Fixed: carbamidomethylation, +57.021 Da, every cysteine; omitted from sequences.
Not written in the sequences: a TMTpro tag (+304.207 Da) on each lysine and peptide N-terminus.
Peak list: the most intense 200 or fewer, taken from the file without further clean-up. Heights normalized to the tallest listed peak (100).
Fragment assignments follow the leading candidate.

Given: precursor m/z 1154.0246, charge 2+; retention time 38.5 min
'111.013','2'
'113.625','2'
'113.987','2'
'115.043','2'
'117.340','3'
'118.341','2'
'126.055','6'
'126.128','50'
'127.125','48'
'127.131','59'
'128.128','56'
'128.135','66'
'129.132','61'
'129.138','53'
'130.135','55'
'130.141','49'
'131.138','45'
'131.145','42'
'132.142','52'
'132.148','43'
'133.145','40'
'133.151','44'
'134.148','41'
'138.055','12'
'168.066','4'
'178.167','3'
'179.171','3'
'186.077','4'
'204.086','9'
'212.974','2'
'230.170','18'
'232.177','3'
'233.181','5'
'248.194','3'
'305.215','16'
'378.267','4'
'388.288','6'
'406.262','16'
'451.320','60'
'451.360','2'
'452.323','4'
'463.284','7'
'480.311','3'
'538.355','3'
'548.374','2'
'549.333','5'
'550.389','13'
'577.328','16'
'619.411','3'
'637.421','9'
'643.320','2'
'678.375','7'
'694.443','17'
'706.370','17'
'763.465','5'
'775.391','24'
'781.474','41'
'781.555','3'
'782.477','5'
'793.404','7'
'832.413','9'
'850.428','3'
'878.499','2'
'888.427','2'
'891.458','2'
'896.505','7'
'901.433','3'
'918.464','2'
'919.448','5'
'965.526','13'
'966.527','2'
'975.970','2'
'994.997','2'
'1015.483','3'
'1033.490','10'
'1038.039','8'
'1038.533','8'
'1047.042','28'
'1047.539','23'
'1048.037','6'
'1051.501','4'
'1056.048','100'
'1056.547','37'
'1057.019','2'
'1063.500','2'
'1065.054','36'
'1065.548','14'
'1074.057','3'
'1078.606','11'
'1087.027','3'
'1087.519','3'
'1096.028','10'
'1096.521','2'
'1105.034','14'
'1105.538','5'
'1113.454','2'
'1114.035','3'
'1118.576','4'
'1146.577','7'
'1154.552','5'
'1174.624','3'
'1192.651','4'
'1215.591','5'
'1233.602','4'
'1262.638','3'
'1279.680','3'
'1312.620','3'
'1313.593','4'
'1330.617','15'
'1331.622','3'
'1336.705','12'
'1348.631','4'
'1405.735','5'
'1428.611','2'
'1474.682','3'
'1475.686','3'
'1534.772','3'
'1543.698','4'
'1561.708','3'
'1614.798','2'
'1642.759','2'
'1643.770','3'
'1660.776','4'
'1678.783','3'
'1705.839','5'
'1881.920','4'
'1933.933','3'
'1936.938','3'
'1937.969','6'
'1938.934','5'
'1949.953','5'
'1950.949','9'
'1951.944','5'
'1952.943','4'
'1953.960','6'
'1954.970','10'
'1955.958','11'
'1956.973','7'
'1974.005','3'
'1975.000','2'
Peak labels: 451.320 [y1], 550.389 [y2], 637.421 [y3], 694.443 [y4], 781.474 [y5], 896.505 [y6], 1063.500 [y7], 406.262 [b1], 463.284 [b2], 577.328 [b3], 706.370 [b4], 793.404 [b5], 850.428 [b6], 619.411 [y3-H2O], 763.465 [y5-H2O], 878.499 [y6-H2O], 965.526 [y7-H3PO4], 1078.606 [y8-H3PO4], 1192.651 [y9-H3PO4], 775.391 [b5-H2O], 832.413 [b6-H2O], 919.448 [b7-H3PO4], 1033.490 [b8-H3PO4], 1113.454 [b8-H2O], 1146.577 [b9-H3PO4], 1428.611 [b11-H3PO4], 378.267 [a1], 549.333 [a3], 678.375 [a4], 1105.034 [precursor-H3PO4++], 305.215 [whole tag], 126.128 [reporter ion], 127.125 [reporter ion], 127.131 [reporter ion], 128.128 [reporter ion], 128.135 [reporter ion], 129.132 [reporter ion], 129.138 [reporter ion], 130.135 [reporter ion], 130.141 [reporter ion], 131.138 [reporter ion], 131.145 [reporter ion], 132.142 [reporter ion], 132.148 [reporter ion], 133.145 [reporter ion], 133.151 [reporter ion], 134.148 [reporter ion], 452.323 [y1 isotope], 782.477 [y5 isotope], 966.527 [y7-H3PO4 isotope], 1105.538 [precursor-H3PO4++ isotope]
First choice: TGNESGS[Phospho]NLS[Phospho]DSGSVK (toss-up); else TGNES[Phospho]GSNLS[Phospho]DSGSVK (long shot); else TGNESGS[Phospho]NLSDS[Phospho]GSVK (long shot)
Taxon: Homo sapiens

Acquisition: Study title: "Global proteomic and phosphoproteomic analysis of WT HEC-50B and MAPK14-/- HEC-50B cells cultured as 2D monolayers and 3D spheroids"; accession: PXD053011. This one is from Homo sapiens. The protease used was trypsin. The instrument in this experiment was Orbitrap Exploris 480; ions were fragmented by HCD.